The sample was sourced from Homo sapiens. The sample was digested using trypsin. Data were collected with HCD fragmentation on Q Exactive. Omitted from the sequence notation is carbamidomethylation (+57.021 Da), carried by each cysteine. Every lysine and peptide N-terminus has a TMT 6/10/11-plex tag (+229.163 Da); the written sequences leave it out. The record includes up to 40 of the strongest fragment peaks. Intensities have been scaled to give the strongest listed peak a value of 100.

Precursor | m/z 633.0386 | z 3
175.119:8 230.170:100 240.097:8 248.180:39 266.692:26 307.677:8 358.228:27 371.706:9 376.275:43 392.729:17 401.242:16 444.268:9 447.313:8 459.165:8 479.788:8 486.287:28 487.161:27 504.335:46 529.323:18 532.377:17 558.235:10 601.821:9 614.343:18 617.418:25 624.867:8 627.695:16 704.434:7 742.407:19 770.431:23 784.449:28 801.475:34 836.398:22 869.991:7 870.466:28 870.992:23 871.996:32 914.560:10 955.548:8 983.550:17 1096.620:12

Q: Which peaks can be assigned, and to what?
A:
230.170,intact tag
266.692,y2++
358.228,b1
376.275,y1
392.729,y5-NH3++
401.242,y5++
486.287,b2
532.377,y2
614.343,b3
742.407,b4
784.449,y5-NH3
801.475,y5
870.466,b5
914.560,y6
955.548,a6
983.550,b6
1096.620,b7

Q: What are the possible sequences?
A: QQQQQLLPGDRK
ID confidence: near certain

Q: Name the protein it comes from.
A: Misshapen-like kinase 1 (MINK1, Q8N4C8), residues 491 to 502.

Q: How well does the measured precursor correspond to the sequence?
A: Against the calculated m/z of 633.0388, the error is -0.4 ppm.

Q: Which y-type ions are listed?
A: y1, y2, y5 and y6.

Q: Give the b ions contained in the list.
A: b1, b2, b3, b4, b5, b6 and b7.